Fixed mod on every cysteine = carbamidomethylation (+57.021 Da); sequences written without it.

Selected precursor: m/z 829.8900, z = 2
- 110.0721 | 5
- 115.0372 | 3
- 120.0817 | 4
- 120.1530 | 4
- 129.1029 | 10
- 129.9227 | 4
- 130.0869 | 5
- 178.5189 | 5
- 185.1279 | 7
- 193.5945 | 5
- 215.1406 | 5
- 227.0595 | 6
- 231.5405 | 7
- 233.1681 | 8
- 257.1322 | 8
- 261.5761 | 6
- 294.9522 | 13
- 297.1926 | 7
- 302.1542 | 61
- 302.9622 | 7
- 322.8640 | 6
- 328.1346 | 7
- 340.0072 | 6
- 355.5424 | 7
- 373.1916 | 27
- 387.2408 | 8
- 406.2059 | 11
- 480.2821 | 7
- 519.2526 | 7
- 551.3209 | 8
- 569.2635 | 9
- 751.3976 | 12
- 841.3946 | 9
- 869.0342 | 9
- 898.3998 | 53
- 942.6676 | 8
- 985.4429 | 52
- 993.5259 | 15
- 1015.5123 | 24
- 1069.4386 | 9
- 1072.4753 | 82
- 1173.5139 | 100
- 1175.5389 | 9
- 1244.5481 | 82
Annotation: 1173.51 -> y12, 1072.48 -> y11, 1244.55 -> y13, 302.15 -> b3, 898.40 -> y9, 985.44 -> y10, 373.19 -> internal GMLA, 406.21 -> y4, 569.26 -> y5, 841.39 -> y8, 185.13 -> internal LA
Best hit: IGMLATSSGGSQYSGSR (highly likely, 90%)
Mods: none; Elemental formula: C67H111N21O26S; Theoretical neutral mass: 1657.7730 Da; Precursor error: -4.5 ppm; Cleavages seen: 9 of 16; From protein: Transcription factor Dp family member 3 (TFDP3, Q5H9I0); Protein positions: 363-379; Organism: Homo sapiens; Order not shown by the fragments: I1-M3, G10-Q12, S14-R17

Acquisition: The sample was obtained from Homo sapiens. The method of fragmentation was HCD.